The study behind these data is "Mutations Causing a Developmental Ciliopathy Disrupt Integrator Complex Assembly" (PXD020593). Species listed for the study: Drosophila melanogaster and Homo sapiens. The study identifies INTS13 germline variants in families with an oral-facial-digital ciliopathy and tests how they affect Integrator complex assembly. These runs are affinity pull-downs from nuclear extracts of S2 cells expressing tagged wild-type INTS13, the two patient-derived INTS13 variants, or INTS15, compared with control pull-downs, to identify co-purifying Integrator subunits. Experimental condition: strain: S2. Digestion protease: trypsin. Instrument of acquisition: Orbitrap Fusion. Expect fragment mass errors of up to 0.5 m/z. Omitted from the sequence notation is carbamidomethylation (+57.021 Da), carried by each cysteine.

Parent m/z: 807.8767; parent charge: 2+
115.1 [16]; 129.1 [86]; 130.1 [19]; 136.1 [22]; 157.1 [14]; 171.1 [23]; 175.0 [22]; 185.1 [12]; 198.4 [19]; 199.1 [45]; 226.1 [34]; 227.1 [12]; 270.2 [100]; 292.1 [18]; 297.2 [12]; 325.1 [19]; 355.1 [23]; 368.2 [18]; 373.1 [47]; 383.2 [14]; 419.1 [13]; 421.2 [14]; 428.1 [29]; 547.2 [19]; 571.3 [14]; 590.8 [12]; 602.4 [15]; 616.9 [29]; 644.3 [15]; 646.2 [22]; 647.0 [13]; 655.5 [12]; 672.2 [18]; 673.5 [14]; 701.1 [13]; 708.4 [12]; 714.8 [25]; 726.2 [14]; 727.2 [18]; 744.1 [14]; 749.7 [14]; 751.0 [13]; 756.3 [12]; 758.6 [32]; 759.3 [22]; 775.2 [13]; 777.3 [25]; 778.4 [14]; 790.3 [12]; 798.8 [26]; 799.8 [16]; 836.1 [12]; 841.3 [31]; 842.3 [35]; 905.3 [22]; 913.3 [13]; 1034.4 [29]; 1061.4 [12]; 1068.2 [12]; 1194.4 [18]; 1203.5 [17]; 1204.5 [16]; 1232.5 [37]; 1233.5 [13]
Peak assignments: y1 +R = 175.0; y3 +ML = 419.1; y4 +Q = 547.2; y5 +V = 646.2; y6 +M = 777.3; y7 +Q = 905.3; y8 +E = 1034.4; y9 +C = 1194.4; y11++ +KE = 726.2; b2 +YK = 292.1; b3 +E = 421.2; y1-H2O = 157.1; y2-H2O = 270.2; parent-H2O++ = 798.8; y6 isotope = 778.4
Likeliest peptide: YKECEQMVQMLR
Confidence in the match: very high
Modifications: only the fixed ones
Formula: C67H111N19O21S3
Theoretical neutral mass: 1613.7364 Da
Precursor error: +1.5 ppm
Share of listed intensity explained: 27%
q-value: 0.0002
Stretches of unproven order: M10-L11